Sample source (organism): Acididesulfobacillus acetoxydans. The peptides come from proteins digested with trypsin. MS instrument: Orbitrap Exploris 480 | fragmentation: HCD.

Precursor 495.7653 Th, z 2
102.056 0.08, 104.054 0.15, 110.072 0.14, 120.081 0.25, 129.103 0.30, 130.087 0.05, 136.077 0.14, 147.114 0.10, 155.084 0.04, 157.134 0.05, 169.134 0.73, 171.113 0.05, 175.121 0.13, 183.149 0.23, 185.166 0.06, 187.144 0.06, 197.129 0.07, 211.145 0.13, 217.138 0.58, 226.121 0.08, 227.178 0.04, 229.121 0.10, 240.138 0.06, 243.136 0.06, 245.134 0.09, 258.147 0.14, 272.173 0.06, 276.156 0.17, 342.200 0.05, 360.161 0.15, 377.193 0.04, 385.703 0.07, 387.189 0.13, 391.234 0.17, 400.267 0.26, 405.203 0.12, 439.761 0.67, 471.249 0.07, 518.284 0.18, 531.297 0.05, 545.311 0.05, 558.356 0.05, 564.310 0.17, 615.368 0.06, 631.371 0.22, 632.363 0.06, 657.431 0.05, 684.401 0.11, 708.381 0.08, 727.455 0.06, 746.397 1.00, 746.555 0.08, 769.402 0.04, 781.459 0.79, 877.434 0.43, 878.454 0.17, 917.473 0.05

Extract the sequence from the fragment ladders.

The precursor sits at m/z 495.7653 with charge 2+, so the neutral mass is 989.516 Da.

y ladder from the C-terminus, baseline water + proton = 19.018:
y1 147.114: +128.096 = K
y2 276.156: +129.042 = E
y3 405.203: +129.047 = E
y4 518.284: +113.081 = L/I
y5 631.371: +113.087 = L/I
y6 746.397: +115.026 = D
y7 877.434: +131.037 = M
Difference between MH+ and the last y ion: 113.09 = L/I

From a start of one proton (1.007), the b ions read from the N-terminal end:
b2 245.134: +244.127 = a gap, perhaps F + P, or L/I + M
b3 360.161: +115.027 = D

We match the spectrum to LMDLLEEK, calculated mass 989.510 Da. The mass differences alone cannot distinguish L from I.

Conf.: 0.99
Peak assignments: {"y1": 147.114, "y2": 276.156, "y3": 405.203, "y4": 518.284, "y5": 631.371, "y6": 746.397, "y7": 877.434, "b2": 245.134, "b3": 360.161, "y1-H2O": 129.103, "y1-NH3": 130.087, "y2-H2O": 258.147, "y3-H2O": 387.189, "a2": 217.138, "int. DLLE": 471.249, "Imm-E": 102.056, "Imm-M": 104.054}